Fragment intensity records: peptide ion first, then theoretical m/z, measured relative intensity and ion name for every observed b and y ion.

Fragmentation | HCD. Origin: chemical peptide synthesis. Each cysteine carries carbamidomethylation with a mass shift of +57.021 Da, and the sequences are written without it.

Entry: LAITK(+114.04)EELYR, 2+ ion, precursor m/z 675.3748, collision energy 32
-----
mz 175.119 abund 0.230 y1
mz 185.128 abund 0.330 b2
mz 338.182 abund 0.100 y2
mz 399.260 abund 0.060 b4
mz 451.266 abund 0.170 y3
mz 476.248 abund 0.120 y6++
mz 526.772 abund 0.320 y7++
mz 580.309 abund 0.170 y4
mz 583.314 abund 0.180 y8++
mz 709.352 abund 0.470 y5
mz 951.489 abund 0.530 y6
mz 1052.537 abund 1.000 y7
mz 1165.621 abund 0.340 y8
mz 1236.658 abund 0.110 y9
-----

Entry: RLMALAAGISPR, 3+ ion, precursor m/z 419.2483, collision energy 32
-----
mz 175.119 abund 0.120 y1
mz 201.120 abund 0.020 b3++
mz 236.648 abund 0.030 y4++
mz 270.192 abund 0.020 b2
mz 272.172 abund 0.150 y2
mz 328.699 abund 0.030 b6++
mz 359.204 abund 0.510 y3
mz 401.233 abund 0.070 b3
mz 472.270 abund 0.710 b4
mz 529.309 abund 1.000 y5
mz 585.354 abund 0.760 b5
mz 600.346 abund 0.520 y6
mz 656.391 abund 0.620 b6
mz 671.383 abund 0.210 y7
mz 727.428 abund 0.040 b7
mz 784.450 abund 0.200 b8
-----

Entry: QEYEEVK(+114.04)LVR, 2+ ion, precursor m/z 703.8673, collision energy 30
-----
mz 175.119 abund 0.400 y1
mz 258.108 abund 0.320 b2
mz 274.187 abund 0.250 y2
mz 364.742 abund 0.030 y5++
mz 387.271 abund 0.430 y3
mz 421.172 abund 0.110 b3
mz 429.264 abund 0.020 y6++
mz 493.785 abund 0.040 y7++
mz 550.214 abund 0.030 b4
mz 575.317 abund 0.100 y8++
mz 629.409 abund 0.770 y4
mz 728.478 abund 0.640 y5
mz 857.520 abund 0.810 y6
mz 986.563 abund 0.720 y7
mz 1149.626 abund 1.000 y8
mz 1278.669 abund 0.090 y9
-----

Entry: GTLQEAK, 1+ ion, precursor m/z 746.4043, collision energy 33
-----
mz 147.113 abund 0.396 y1
mz 159.076 abund 0.189 b2
mz 218.150 abund 1.000 y2
mz 272.160 abund 0.283 b3
mz 347.193 abund 0.962 y3
mz 400.219 abund 0.547 b4
mz 475.251 abund 0.906 y4
mz 529.262 abund 0.604 b5
mz 588.335 abund 0.868 y5
mz 600.299 abund 0.340 b6
-----

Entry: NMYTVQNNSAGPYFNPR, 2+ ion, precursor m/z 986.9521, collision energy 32
-----
mz 175.119 abund 0.180 y1
mz 246.091 abund 0.540 b2
mz 272.172 abund 0.470 y2
mz 386.215 abund 0.300 y3
mz 409.154 abund 0.540 b3
mz 510.202 abund 0.150 b4
mz 533.283 abund 0.170 y4
mz 793.399 abund 0.350 y6
mz 850.421 abund 0.940 y7
mz 921.458 abund 0.320 y8
mz 1008.490 abund 0.440 y9
mz 1122.533 abund 0.440 y10
mz 1236.576 abund 0.790 y11
mz 1364.634 abund 1.000 y12
mz 1463.703 abund 0.440 y13
mz 1564.750 abund 0.420 y14
mz 1727.814 abund 0.130 y15
-----

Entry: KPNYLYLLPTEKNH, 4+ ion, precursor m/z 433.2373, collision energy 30
-----
mz 156.077 abund 0.100 y1
mz 226.155 abund 0.110 b2
mz 270.120 abund 0.070 y2
mz 314.656 abund 0.020 y5++
mz 340.198 abund 0.130 b3
mz 363.182 abund 1.000 y6++
mz 398.215 abund 0.050 y3
mz 419.725 abund 0.310 y7++
mz 476.267 abund 0.120 y8++
mz 503.261 abund 0.750 b4
mz 527.257 abund 0.080 y4
mz 557.798 abund 0.120 y9++
mz 616.345 abund 0.430 b5
mz 628.305 abund 0.180 y5
mz 725.358 abund 0.790 y6
mz 779.409 abund 0.110 b6
mz 838.442 abund 0.100 y7
-----

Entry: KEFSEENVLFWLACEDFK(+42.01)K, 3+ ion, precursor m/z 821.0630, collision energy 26
-----
mz 147.113 abund 0.200 y1
mz 317.218 abund 0.150 y2
mz 434.697 abund 0.060 y6++
mz 464.287 abund 0.050 y3
mz 482.225 abund 0.050 b8++
mz 526.758 abund 0.060 y8++
mz 579.314 abund 0.110 y4
mz 612.301 abund 0.060 b10++
mz 619.797 abund 0.050 y9++
mz 705.340 abund 0.230 b11++
mz 708.356 abund 0.190 y5
mz 761.882 abund 0.060 b12++
mz 864.373 abund 0.170 b7
mz 868.387 abund 0.550 y6
mz 939.424 abund 1.000 y7
mz 963.442 abund 0.350 b8
mz 1052.508 abund 0.480 y8
mz 1076.526 abund 0.360 b9
mz 1223.594 abund 0.620 b10
mz 1238.587 abund 0.310 y9
mz 1385.656 abund 0.150 y10
mz 1409.674 abund 0.150 b11
mz 1522.758 abund 0.050 b12
-----

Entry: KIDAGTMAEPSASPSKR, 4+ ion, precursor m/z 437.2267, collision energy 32
-----
mz 175.119 abund 0.130 y1
mz 244.153 abund 0.080 y4++
mz 277.156 abund 0.150 y8+++
mz 287.669 abund 0.070 y5++
mz 303.214 abund 0.020 y2
mz 323.188 abund 0.030 y6++
mz 357.213 abund 0.040 b3
mz 366.704 abund 0.150 y7++
mz 390.246 abund 0.050 y3
mz 415.230 abund 1.000 y8++
mz 428.250 abund 0.030 b4
mz 479.751 abund 0.010 y9++
mz 485.272 abund 0.070 b5
mz 487.299 abund 0.400 y4
mz 515.270 abund 0.040 y10++
mz 574.331 abund 0.270 y5
mz 580.790 abund 0.010 y11++
mz 586.320 abund 0.220 b6
mz 645.368 abund 0.290 y6
mz 717.360 abund 0.130 b7
mz 732.400 abund 0.470 y7
mz 788.397 abund 0.070 b8
mz 829.453 abund 0.190 y8
-----

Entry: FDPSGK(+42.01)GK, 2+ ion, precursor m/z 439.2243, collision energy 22
-----
mz 263.103 abund 0.220 b2
mz 308.177 abund 1.000 y6++
mz 365.690 abund 0.030 y7++
mz 431.261 abund 0.020 y4
mz 518.293 abund 0.030 y5
mz 615.346 abund 0.350 y6
mz 730.373 abund 0.020 y7
-----

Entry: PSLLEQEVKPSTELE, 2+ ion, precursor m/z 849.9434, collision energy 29
-----
mz 148.060 abund 0.140 y1
mz 185.092 abund 0.420 b2
mz 261.145 abund 0.460 y2
mz 298.176 abund 0.950 b3
mz 411.260 abund 0.530 b4
mz 540.303 abund 0.610 b5
mz 668.361 abund 0.400 b6
mz 675.320 abund 1.000 y6
mz 719.875 abund 0.240 b13++
mz 776.417 abund 0.330 b14++
mz 797.404 abund 0.520 b7
mz 803.415 abund 0.950 y7
mz 896.472 abund 0.750 b8
mz 902.483 abund 0.380 y8
mz 1024.567 abund 0.450 b9
mz 1031.526 abund 0.310 y9
mz 1159.584 abund 0.510 y10
mz 1288.627 abund 0.610 y11
mz 1401.711 abund 0.340 y12
mz 1438.742 abund 0.230 b13
mz 1514.795 abund 0.170 y13
-----

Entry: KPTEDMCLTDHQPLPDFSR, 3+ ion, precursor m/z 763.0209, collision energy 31
-----
mz 175.119 abund 0.110 y1
mz 226.155 abund 0.120 b2
mz 311.153 abund 0.020 y5++
mz 327.203 abund 0.020 b3
mz 409.219 abund 0.220 y3
mz 456.245 abund 0.030 b4
mz 548.780 abund 0.050 y9++
mz 571.272 abund 0.040 b5
mz 621.299 abund 0.270 y5
mz 664.784 abund 0.170 b11++
mz 713.360 abund 0.060 y12++
mz 728.813 abund 0.180 b12++
mz 734.383 abund 0.030 y6
mz 793.375 abund 0.020 y13++
mz 831.436 abund 1.000 y7
mz 833.882 abund 0.020 b14++
mz 858.895 abund 0.020 y14++
mz 916.409 abund 0.040 y15++
mz 939.922 abund 0.030 b16++
mz 959.495 abund 0.090 y8
mz 975.427 abund 0.030 b8
mz 980.930 abund 0.040 y16++
mz 1031.454 abund 0.080 y17++
mz 1079.980 abund 0.100 y18++
mz 1096.553 abund 0.040 y9
mz 1191.502 abund 0.110 b10
mz 1211.580 abund 0.040 y10
mz 1312.628 abund 0.030 y11
mz 1328.561 abund 0.070 b11
-----

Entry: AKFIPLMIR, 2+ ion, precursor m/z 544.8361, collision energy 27
-----
mz 175.119 abund 0.030 y1
mz 200.139 abund 0.330 b2
mz 315.194 abund 0.020 y5++
mz 347.208 abund 0.170 b3
mz 460.292 abund 0.220 b4
mz 509.318 abund 0.090 y8++
mz 532.328 abund 0.020 y4
mz 629.380 abund 1.000 y5
mz 742.464 abund 0.280 y6
mz 889.533 abund 0.810 y7
-----